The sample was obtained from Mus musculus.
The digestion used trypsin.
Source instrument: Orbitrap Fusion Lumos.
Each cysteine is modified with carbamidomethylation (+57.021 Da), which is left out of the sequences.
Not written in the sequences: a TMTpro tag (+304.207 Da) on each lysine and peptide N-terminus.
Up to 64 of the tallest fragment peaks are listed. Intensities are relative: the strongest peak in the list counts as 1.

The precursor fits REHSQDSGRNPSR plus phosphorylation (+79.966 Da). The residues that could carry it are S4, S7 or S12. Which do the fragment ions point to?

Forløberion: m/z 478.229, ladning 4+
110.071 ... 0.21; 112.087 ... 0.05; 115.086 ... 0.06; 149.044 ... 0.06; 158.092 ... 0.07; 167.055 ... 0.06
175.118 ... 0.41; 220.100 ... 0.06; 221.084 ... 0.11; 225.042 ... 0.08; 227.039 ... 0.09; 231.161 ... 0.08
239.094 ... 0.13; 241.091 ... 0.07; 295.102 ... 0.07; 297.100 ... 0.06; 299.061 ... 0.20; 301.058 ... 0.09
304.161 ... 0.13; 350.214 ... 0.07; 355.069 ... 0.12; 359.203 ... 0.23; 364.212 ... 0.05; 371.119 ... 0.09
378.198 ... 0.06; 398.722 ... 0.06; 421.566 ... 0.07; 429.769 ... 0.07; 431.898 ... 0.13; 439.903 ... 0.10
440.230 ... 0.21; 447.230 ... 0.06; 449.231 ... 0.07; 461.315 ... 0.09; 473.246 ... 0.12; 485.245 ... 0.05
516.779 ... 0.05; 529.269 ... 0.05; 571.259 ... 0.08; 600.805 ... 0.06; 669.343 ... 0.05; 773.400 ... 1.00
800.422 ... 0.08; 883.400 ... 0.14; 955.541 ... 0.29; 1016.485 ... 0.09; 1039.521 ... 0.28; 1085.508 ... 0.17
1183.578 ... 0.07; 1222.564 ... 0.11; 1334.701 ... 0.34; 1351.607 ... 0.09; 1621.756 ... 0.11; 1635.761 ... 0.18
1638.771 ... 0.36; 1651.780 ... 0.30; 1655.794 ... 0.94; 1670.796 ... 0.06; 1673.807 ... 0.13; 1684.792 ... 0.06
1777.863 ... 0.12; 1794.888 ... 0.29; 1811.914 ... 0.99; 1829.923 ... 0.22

It sits on S4: REHS[Phospho]QDSGRNPSR. The site that agrees with y7 at 773.400 and y9 at 1016.485 is S4 and not S7. The ions y3 at 359.203, y4 at 473.246 and y7 at 773.400 fit S4 and not S12.

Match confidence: high, 98%
Fragment ions:
110.071	H immonium
112.087	R-NH3 immonium
158.092	y1-NH3
175.118	y1
231.161	b1²⁺
359.203	y3
364.212	b3²⁺
378.198	y7-H2O²⁺
398.722	b4-H3PO4²⁺
461.315	b1
473.246	y4
669.343	y6-NH3
773.400	y7
1016.485	y9
1039.521	b6-H3PO4
1085.508	y10-H3PO4
1183.578	b8-H3PO4
1222.564	y11-H3PO4
1351.607	y12-H3PO4